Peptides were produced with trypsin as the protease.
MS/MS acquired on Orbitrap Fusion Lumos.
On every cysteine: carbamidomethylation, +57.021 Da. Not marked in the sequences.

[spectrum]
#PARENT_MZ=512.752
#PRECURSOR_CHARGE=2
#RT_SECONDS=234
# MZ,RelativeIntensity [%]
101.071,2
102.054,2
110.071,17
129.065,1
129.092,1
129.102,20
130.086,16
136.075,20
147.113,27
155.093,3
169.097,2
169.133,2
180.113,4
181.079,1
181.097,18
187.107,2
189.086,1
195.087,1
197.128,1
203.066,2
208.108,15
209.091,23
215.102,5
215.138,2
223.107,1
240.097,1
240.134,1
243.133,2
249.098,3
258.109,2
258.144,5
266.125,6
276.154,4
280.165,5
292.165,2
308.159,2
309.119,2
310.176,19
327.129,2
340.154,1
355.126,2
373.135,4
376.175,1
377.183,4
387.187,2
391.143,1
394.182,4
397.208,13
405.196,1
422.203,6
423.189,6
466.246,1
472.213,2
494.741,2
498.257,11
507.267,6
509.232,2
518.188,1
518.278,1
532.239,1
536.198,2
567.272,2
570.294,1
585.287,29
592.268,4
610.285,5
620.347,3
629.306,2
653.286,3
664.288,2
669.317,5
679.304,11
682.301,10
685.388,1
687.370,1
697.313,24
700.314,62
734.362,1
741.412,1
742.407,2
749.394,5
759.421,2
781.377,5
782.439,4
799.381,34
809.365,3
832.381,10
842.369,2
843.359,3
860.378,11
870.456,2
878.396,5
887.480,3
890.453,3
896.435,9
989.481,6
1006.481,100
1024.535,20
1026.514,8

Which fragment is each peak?
147.113: y1 +K, 310.176: y2 +Y, 397.208: y3 +S, 498.257: y4 +T, 585.287: y5 +S, 700.314: y6 +D, 799.381: y7 +V, 896.435: y8 +P, 878.396: b8, 129.102: y1-H2O, 130.086: y1-NH3, 292.165: y2-H2O, 567.272: y5-H2O, 682.301: y6-H2O, 781.377: y7-H2O, 208.108: b2-H2O, 209.091: b2-NH3, 308.159: b3-NH3, 422.203: b4-H2O, 423.189: b4-NH3, 509.232: b5-H2O, 610.285: b6-H2O, 697.313: b7-H2O, 860.378: b8-H2O, 101.071: a1, 169.133: internal PV-CO, 187.107: internal VD-CO, 189.086: internal ST, 197.128: internal PV, 203.066: internal DS, 215.102: internal VD, 391.143: internal DSTS, 136.075: imm Y

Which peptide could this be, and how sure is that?
QPVDSTSYK
Reliability: confident, 99%

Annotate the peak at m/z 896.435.
The signal at m/z 896.435 corresponds to y8, namely the last 8 residues (PVDSTSYK), charge 1+.

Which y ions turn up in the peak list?
y1, y2, y3, y4, y5, y6, y7 and y8.

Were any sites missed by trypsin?
The peptide contains none.